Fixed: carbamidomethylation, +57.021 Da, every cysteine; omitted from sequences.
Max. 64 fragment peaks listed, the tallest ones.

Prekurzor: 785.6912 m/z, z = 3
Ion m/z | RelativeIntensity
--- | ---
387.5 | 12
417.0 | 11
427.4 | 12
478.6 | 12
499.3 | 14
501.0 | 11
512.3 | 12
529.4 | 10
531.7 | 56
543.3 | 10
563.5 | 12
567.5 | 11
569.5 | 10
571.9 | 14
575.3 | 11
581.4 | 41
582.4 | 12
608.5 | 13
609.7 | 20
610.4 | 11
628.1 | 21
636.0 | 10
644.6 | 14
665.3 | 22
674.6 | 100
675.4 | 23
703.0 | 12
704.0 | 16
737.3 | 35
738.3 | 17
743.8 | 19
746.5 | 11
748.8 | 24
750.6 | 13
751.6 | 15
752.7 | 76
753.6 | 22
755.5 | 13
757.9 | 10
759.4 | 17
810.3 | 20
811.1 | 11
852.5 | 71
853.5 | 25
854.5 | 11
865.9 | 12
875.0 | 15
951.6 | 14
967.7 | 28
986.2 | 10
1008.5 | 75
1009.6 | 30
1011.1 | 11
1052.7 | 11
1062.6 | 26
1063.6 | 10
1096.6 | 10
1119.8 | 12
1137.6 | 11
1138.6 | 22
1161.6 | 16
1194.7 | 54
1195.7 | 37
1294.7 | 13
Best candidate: KRDEDTSTEVGEGVDEWSTSK 99%
Modifications: none
Monoisotopic mass: 2354.0510 Da
Error: +0.3 ppm
Backbone bonds with an ion: 12 of 20
Protein match: Dynein axonemal intermediate chain 1 (DNAI1, A0A8V0Y1Q2)
Position in protein: 37-57
Protein's organism: Gallus gallus
Order not shown by the fragments: K1-E4, D5-S7, T8-E9, T19-K21
Matched peaks: 608.5 [y(5)] | 737.3 [y(6)] | 852.5 [y(7)] | 951.6 [y(8)] | 1008.5 [y(9)] | 1137.6 [y(10)] | 569.5 [y(10)²⁺] | 1194.7 [y(11)] | 529.4 [b(4)] | 417.0 [b(7)²⁺] | 1062.6 [b(9)] | 531.7 [b(9)²⁺] | 1161.6 [b(10)] | 581.4 [b(10)²⁺] | 674.6 [b(12)²⁺] | 752.7 [b(14)²⁺] | 810.3 [b(15)²⁺] | 967.7 [b(17)²⁺] | 1011.1 [b(18)²⁺] | 512.3 [b(4)-NH3] | 1052.7 [b(19)-H2O²⁺] | 703.0 [b(13)²⁺ or y(13)-H2O²⁺] | 738.3 [y(6) M+1] | 853.5 [y(7) M+1] | 1009.6 [y(9) M+1] | 1063.6 [b(9) M+1] | 1195.7 [y(11) M+1]

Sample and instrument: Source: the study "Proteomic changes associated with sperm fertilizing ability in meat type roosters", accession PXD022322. The sample originates from Gallus gallus. Recorded for this sample: material: spermatozoa. enzyme=trypsin. Instrument used: LTQ Orbitrap Velos. Fragment masses are of low resolution, good to about 0.5 m/z.